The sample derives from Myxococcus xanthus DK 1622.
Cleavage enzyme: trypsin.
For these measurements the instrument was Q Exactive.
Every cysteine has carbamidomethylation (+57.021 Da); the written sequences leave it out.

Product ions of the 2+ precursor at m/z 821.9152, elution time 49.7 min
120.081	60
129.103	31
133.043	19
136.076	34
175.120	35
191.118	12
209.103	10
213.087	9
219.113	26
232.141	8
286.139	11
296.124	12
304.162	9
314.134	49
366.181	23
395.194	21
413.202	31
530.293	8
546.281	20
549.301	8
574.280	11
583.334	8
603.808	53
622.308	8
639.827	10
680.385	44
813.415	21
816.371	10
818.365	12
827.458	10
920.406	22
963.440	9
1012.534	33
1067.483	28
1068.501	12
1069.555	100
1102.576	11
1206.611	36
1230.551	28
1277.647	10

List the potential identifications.
FAFAHGGGAFPHTLGR
Reliability: high, 99%

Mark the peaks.
120.08 [immonium F]; 175.12 [y1]; 191.12 [a2]; 209.10 [int(AH)]; 219.11 [b2]; 232.14 [y2]; 366.18 [b3]; 546.28 [a5]; 574.28 [b5]; 583.33 [y5]; 603.81 [y12++]; 680.39 [y6]; 813.42 [precursor-NH3++]; 816.37 [b9]; 827.46 [y7]; 963.44 [b10]; 1012.53 [y10]; 1069.56 [y11]; 1206.61 [y12]; 1277.65 [y13]

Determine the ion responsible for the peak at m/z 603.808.
It is y12++ at m/z 603.808: the last 12 residues (HGGGAFPHTLGR), charge 2+.

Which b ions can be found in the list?
b2, b3, b5, b9 and b10.

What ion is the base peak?
The m/z 1069.555 peak is y11, meaning the last 11 residues (GGGAFPHTLGR), charge 1+.

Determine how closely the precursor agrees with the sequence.
theoretical_mz=821.9155; error=-0.4 ppm.